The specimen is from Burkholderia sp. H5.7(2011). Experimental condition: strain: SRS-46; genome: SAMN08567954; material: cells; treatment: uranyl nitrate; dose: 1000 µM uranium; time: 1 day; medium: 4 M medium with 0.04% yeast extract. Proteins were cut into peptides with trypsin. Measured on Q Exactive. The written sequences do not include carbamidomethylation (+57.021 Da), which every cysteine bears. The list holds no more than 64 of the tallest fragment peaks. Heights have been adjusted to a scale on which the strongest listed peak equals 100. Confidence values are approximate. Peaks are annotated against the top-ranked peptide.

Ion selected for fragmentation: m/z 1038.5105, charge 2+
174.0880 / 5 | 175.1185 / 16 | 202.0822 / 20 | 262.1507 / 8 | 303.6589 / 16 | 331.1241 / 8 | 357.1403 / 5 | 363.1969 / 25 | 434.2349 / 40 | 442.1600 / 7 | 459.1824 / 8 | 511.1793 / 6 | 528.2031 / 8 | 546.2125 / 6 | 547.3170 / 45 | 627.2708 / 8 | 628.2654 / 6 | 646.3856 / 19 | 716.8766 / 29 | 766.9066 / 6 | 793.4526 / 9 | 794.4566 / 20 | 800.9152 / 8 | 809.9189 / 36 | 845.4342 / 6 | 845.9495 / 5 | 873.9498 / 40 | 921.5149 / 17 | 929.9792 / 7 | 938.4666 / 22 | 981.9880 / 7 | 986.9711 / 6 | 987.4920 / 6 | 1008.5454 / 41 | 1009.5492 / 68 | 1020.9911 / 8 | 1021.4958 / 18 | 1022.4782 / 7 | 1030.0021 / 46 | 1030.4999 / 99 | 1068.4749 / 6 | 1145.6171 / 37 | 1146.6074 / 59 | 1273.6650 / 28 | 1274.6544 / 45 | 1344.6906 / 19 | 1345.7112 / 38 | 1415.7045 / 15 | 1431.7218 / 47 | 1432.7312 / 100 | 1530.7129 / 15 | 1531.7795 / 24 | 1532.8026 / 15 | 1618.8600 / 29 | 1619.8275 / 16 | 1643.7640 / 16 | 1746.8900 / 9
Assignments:
175.1185: y_1 +R
262.1507: y_2 +S
363.1969: y_3 +T
434.2349: y_4 +A
547.3170: y_5 +L
646.3856: y_6 +V
793.4526: y_7 +F
921.5149: y_8 +Q
1008.5454: y_9 +S
1145.6171: y_10 +H
1273.6650: y_11 +Q
1344.6906: y_12 +A
1431.7218: y_13 +S
202.0822: b_2 +NS
331.1241: b_3 +E
459.1824: b_5 +GA
546.2125: b_6 +S
1068.4749: b_11
800.9152: y_15-17^2
442.1600: b_5-17
528.2031: b_6-18
627.2708: b_7-18
628.2654: b_7-17
174.0880: a_2
1030.0021: precursor-17^2
1030.4999: precursor-17^2 isotope
Sequence: NSEGASVSAQHSQFVLATSR
ID confidence: very strong, 99%
Modified residues: none
Molecular formula: C86H138N28O32
Intensity explained: 46%
Cleavages seen: 17 of 19
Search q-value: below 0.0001
Residues the ladder does not order: N1-S2, G4-A5